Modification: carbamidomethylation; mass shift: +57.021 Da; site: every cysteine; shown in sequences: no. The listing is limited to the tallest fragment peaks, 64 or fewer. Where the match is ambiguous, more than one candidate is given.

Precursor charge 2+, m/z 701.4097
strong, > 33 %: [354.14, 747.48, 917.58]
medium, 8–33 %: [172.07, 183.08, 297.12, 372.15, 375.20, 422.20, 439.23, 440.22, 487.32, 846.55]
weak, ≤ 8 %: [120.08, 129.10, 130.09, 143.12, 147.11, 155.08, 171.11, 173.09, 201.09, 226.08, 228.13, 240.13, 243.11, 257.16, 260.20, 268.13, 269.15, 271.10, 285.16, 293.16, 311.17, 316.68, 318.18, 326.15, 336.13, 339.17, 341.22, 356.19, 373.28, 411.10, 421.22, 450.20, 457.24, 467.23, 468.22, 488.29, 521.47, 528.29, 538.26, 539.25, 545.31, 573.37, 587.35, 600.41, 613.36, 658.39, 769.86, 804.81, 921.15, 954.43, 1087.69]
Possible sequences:
1. EANGIAVFINLLK - firm
Precursor mass error: +1.5 ppm
Bond coverage: 11 of 12
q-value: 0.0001
Taxon: Plasmodium falciparum
Measured neutral mass: 1400.805 Da
Residues whose order the peaks leave open: E1-A2
Fragment annotation:
120.08 immonium F
129.10 y1-H2O
130.09 y1-NH3
143.12 GI-CO internal
147.11 y1
171.11 GI internal
172.07 NG internal
173.09 a2
183.08 b2-H2O
201.09 b2
228.13 IN internal
243.11 ANG internal
260.20 y2
285.16 NGI internal
297.12 b3-H2O
318.18 AVF internal
341.22 INL internal
354.14 b4-H2O
356.19 ANGI internal
372.15 b4
373.28 y3
375.20 FIN internal
467.23 b5-H2O
487.32 y4
488.29 FINL internal
538.26 b6-H2O
539.25 b6-NH3
600.41 y5
747.48 y6
846.55 y7
917.58 y8
1087.69 y10

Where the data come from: The origin of the sample is Plasmodium falciparum 3D7. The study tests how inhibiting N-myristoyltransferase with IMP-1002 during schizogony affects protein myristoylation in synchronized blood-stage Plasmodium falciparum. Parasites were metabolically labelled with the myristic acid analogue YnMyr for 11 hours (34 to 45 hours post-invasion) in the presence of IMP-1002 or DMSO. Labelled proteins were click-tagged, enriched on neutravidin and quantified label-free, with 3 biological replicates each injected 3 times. Conditions of this sample: strain: 3D7; material: schizont-stage parasites (saponin-lysed infected erythrocytes); treatment: vehicle (DMSO); time: 11 hours labelling, 34 to 45 hours post-invasion; medium: RPMI 1640 with Albumax II; extract: YnMyr-labelled proteins, neutravidin enriched. Proteolysis: trypsin. Source instrument: Q Exactive.